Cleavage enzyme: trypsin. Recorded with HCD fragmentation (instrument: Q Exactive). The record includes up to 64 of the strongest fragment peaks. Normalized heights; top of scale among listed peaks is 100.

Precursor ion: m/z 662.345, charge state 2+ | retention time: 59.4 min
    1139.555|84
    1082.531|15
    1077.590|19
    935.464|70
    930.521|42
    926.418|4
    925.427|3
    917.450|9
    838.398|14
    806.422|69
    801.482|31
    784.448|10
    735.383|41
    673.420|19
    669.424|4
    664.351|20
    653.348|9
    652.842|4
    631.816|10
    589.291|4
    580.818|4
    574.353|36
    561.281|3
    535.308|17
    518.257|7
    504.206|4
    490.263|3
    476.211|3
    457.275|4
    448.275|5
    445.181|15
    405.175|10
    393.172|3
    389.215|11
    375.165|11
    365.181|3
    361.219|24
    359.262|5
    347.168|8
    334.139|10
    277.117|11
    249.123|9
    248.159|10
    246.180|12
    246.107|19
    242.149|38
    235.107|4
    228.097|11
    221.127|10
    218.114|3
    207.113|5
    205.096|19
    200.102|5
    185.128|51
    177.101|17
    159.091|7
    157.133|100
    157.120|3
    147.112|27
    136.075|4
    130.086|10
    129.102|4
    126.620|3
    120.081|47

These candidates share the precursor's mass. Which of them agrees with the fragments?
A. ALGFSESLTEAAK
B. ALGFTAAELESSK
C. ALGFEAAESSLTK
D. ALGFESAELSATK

ALGFEAAESSLTK, choice C.

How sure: 0.99
Interpreted peaks:
120.081: F immonium
129.102: y1-H2O
130.086: y1-NH3
147.112: y1
157.133: a2
177.101: int. GF-CO
185.128: b2
205.096: int. GF
242.149: b3
248.159: y2
249.123: int. FE-CO
277.117: int. FE
334.139: int. GFE
361.219: a4
389.215: b4
405.175: int. GFEA
448.275: y4
490.263: a5
518.257: b5
535.308: y5
561.281: y11-H2O(2+)
589.291: b6
664.351: y6
735.383: y7
806.422: y8
917.450: y9-H2O
935.464: y9
1082.531: y10
1139.555: y11